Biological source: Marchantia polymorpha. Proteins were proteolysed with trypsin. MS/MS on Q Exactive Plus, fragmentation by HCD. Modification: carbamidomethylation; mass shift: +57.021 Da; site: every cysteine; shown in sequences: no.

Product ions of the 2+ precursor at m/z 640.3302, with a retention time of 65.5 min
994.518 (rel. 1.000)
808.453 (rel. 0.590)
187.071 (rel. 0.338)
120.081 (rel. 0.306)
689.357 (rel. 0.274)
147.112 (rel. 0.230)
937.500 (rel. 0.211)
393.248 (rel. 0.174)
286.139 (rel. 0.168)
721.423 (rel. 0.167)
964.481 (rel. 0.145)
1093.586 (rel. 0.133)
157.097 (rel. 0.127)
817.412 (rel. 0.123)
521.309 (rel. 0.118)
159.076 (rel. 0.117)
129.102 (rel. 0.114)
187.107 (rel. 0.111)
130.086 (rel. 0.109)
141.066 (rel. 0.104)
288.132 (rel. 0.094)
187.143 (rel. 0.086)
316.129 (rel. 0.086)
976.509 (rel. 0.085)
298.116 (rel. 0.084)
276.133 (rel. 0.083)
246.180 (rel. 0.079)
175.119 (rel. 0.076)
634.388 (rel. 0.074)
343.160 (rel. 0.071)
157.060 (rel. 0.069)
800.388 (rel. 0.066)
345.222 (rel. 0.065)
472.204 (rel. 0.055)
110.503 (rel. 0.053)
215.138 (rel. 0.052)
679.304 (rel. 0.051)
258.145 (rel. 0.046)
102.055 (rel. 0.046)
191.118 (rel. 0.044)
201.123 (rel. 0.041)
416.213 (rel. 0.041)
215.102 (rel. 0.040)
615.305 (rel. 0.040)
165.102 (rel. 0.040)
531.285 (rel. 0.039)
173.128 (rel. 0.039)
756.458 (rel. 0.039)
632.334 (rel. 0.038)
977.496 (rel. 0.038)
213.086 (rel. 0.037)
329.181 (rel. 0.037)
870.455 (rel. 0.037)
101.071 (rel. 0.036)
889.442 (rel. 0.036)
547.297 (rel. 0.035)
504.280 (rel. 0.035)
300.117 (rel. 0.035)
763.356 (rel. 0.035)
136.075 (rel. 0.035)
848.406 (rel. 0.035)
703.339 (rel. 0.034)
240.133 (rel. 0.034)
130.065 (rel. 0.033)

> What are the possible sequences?
ADVGESSLQFVK
Estimated probability: 99%

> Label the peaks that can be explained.
101.071 (imm Q); 102.055 (imm E); 120.081 (imm F); 129.102 (y1-H2O); 130.086 (y1-NH3); 147.112 (y1); 157.097 (int. VG); 159.076 (a2); 173.128 (int. SL-CO); 187.071 (b2); 187.107 (int. DV-CO); 201.123 (int. SL); 215.102 (int. DV); 246.180 (y2); 258.145 (a3); 276.133 (int. QF); 286.139 (b3); 329.181 (int. SLQ); 343.160 (b4); 393.248 (y3); 416.213 (int. SSLQ); 472.204 (b5); 504.280 (y4-NH3); 521.309 (y4); 547.297 (y10++); 634.388 (y5); 721.423 (y6); 808.453 (y7); 937.500 (y8); 976.509 (y9-H2O); 977.496 (y9-NH3); 994.518 (y9); 1093.586 (y10)